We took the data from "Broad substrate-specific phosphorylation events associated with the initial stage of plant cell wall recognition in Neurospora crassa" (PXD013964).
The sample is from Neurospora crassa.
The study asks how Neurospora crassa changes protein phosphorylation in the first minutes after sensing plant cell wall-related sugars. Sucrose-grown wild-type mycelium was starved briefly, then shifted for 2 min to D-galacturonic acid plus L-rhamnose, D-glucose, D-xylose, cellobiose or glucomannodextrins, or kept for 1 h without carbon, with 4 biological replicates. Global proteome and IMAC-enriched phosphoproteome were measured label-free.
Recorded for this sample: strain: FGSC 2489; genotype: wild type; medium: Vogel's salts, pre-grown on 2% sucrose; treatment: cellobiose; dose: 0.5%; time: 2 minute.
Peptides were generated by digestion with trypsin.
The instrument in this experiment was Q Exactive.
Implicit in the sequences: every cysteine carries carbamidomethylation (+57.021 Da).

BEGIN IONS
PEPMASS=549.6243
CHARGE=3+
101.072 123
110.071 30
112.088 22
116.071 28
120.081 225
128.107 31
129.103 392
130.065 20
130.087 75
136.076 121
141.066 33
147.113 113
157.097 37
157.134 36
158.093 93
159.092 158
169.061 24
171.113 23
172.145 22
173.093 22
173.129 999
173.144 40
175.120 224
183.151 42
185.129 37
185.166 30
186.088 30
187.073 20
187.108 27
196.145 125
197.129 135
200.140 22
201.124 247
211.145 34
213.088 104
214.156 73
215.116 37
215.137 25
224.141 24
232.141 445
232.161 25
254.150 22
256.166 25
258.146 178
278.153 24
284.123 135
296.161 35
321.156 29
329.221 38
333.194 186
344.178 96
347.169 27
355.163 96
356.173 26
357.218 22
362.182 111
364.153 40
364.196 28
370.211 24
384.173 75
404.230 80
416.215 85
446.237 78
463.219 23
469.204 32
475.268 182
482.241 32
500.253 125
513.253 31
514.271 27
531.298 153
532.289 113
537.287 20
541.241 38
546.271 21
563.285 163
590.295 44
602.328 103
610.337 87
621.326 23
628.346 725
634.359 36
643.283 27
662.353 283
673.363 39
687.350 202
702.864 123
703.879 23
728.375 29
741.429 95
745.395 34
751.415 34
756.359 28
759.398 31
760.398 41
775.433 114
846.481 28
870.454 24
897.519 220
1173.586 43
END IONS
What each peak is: 147.113 [y1 +K]; 333.194 [y2 +W]; 404.230 [y3 +A]; 475.268 [y4 +A]; 590.295 [y5 +D]; 687.350 [y6 +P]; 344.178 [y6++]; 200.140 [b2 +KA]; 416.215 [b4 +TD]; 563.285 [b5 +F]; 662.353 [b6 +V]; 775.433 [b7 +L]; 846.481 [b8 +A]; 129.103 [y1-H2O]; 130.087 [y1-NH3]; 172.145 [a2]; 634.359 [a6]; 284.123 [int. PDA]; 355.163 [int. PDAA]; 364.153 [int. TDF]; 463.219 [int. TDFV]; 541.241 [int. PDAAW]; 120.081 [immonium F]; 159.092 [immonium W]
Proposed sequence: KATDFVLANPDAAWK, very high
Formula: C76H115N19O22
Calculated monoisotopic mass: 1645.8464 Da
Precursor error: +2.8 ppm
Backbone bonds with an ion: 12 of 14
Source protein: 4-amino-5-hydroxymethyl-2-methylpyrimidine phosphate synthase (nmt-1, A7UXC1)
Location: 226-240
Protein's organism: Neurospora crassa
Observed mass: 1645.851 Da
Stretches of unproven order: K1-A2, T3-D4